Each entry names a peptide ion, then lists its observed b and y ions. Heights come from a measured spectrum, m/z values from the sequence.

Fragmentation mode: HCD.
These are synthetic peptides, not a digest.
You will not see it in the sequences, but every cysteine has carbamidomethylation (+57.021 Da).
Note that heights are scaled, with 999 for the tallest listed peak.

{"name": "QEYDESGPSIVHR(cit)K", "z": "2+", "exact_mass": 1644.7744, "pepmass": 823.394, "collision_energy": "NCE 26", "ions": [[147.113, 370, "y(1)+"], [258.108, 759, "b(2)+"], [304.198, 509, "y(2)+"], [421.172, 340, "b(3)+"], [441.257, 999, "y(3)+"], [536.199, 160, "b(4)+"], [540.325, 490, "y(4)+"], [555.799, 130, "y(10)++"], [613.312, 150, "y(11)++"], [665.241, 170, "b(5)+"], [694.844, 869, "y(12)++"], [750.342, 190, "b(13)++"], [759.365, 180, "y(13)++"], [837.494, 509, "y(7)+"], [894.516, 919, "y(8)+"], [981.548, 989, "y(9)+"], [1110.590, 549, "y(10)+"], [1225.617, 519, "y(11)+"], [1388.680, 589, "y(12)+"]]}

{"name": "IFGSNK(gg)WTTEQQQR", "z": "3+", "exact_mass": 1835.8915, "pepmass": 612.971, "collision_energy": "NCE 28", "ions": [[175.119, 70, "y(1)+"], [261.160, 240, "b(2)+"], [280.151, 10, "y(4)++"], [303.178, 120, "y(2)+"], [318.181, 40, "b(3)+"], [395.196, 40, "y(6)++"], [431.236, 130, "y(3)+"], [524.764, 20, "b(8)++"], [538.760, 20, "y(8)++"], [559.295, 310, "y(4)+"], [575.288, 20, "b(9)++"], [659.829, 120, "y(9)++"], [688.337, 320, "y(5)+"], [716.850, 90, "y(10)++"], [760.366, 90, "y(11)++"], [761.394, 70, "b(6)+"], [788.877, 639, "y(12)++"], [789.385, 999, "y(6)+"], [862.411, 949, "y(13)++"], [890.433, 649, "y(7)+"], [947.473, 50, "b(7)+"], [1048.521, 20, "b(8)+"], [1076.512, 420, "y(8)+"], [1318.650, 20, "y(9)+"]]}

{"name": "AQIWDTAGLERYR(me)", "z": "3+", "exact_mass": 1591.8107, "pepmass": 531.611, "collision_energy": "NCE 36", "ions": [[189.135, 160, "y(1)+"], [200.103, 599, "b(2)+"], [254.653, 50, "y(3)++"], [313.187, 40, "b(3)+"], [352.198, 30, "y(2)+"], [404.227, 40, "y(6)++"], [439.746, 80, "y(7)++"], [490.270, 859, "y(8)++"], [499.266, 10, "b(4)+"], [508.299, 40, "y(3)+"], [547.783, 380, "y(9)++"], [621.317, 10, "b(11)++"], [637.342, 10, "y(4)+"], [640.823, 999, "y(10)++"], [697.365, 889, "y(11)++"], [807.447, 30, "y(6)+"], [878.484, 10, "y(7)+"], [979.532, 20, "y(8)+"], [1094.559, 30, "y(9)+"]]}

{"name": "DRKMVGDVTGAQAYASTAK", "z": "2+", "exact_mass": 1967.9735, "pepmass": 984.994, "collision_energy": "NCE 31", "ions": [[147.113, 272, "y(1)+"], [218.150, 363, "y(2)+"], [272.135, 91, "b(2)+"], [319.198, 454, "y(3)+"], [406.230, 726, "y(4)+"], [477.267, 545, "y(5)+"], [629.814, 363, "b(12)++"], [630.339, 182, "b(5)+"], [640.330, 363, "y(6)+"], [665.333, 726, "b(13)++"], [687.361, 91, "b(6)+"], [711.367, 272, "y(7)+"], [746.864, 272, "b(14)++"], [782.383, 363, "b(15)++"], [802.388, 999, "b(7)+"], [825.899, 182, "b(16)++"], [876.423, 91, "b(17)++"], [901.456, 272, "b(8)+"], [911.941, 272, "b(18)++"], [927.481, 726, "y(18)++"], [967.484, 454, "y(10)+"], [1002.504, 182, "b(9)+"], [1068.532, 182, "y(11)+"], [1130.562, 182, "b(11)+"], [1167.600, 363, "y(12)+"], [1258.621, 272, "b(12)+"], [1329.658, 363, "b(13)+"], [1492.721, 272, "b(14)+"], [1563.758, 182, "b(15)+"]]}

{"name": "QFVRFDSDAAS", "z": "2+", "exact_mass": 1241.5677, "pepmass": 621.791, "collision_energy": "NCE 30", "ions": [[106.050, 272, "y(1)+"], [177.087, 480, "y(2)+"], [276.134, 156, "b(2)+"], [498.233, 700, "b(8)++"], [533.751, 506, "b(9)++"], [793.399, 143, "b(6)+"], [868.380, 143, "y(8)+"], [967.448, 130, "y(9)+"], [995.458, 999, "b(8)+"], [1066.495, 973, "b(9)+"], [1137.532, 117, "b(10)+"]]}

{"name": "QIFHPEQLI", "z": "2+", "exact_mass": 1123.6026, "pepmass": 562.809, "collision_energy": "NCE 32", "ions": [[132.102, 964, "y(1)+"], [242.150, 207, "b(2)+"], [245.186, 534, "y(2)+"], [373.245, 52, "y(3)+"], [376.690, 121, "b(6)++"], [389.218, 52, "b(3)+"], [440.719, 241, "b(7)++"], [526.277, 396, "b(4)+"], [599.340, 327, "y(5)+"], [752.373, 827, "b(6)+"], [880.431, 999, "b(7)+"], [883.467, 155, "y(7)+"], [993.515, 293, "b(8)+"]]}